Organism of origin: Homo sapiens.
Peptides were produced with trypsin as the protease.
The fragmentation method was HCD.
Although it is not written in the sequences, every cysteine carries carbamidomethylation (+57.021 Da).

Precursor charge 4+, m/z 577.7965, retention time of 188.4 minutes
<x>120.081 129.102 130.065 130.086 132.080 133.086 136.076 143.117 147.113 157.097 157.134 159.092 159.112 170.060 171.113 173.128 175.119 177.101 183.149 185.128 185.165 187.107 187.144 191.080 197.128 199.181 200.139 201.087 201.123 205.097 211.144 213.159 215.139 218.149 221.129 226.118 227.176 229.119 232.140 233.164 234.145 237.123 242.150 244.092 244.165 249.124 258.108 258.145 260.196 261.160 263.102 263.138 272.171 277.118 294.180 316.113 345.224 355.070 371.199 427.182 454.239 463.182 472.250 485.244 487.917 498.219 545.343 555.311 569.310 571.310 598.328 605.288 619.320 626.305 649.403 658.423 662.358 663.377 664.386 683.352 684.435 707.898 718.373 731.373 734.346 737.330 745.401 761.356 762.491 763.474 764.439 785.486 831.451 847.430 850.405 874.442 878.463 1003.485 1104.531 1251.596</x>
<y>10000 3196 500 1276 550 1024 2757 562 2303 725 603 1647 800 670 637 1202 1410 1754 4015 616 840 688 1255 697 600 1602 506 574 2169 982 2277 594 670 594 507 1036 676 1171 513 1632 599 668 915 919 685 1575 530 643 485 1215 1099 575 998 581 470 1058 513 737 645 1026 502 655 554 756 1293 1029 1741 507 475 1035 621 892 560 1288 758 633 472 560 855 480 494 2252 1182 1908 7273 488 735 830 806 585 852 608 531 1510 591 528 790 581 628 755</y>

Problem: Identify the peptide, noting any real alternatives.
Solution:
- ERSVFDIPIFTEEFLNHSK	0.99

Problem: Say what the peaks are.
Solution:
120.08  F immonium
734.35  b6
129.10  y1-H2O
147.11  y1
731.37  y12^2
177.10  y3-H2O^2
847.43  b7
487.92  y12^3
626.31  y10^2
130.09  y1-NH3
485.24  y4
1251.60  y10
745.40  y6
371.20  y3
1104.53  y9
598.33  y5
234.15  y2
1003.49  y8
619.32  b5
472.25  b4
874.44  y7
454.24  b4-H2O

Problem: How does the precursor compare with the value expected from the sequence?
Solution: The mass error is +1.4 ppm, as the calculated m/z is 577.7957.

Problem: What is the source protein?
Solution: High mobility group protein 20A (HMG20A, Q9NP66), residues 212 to 230.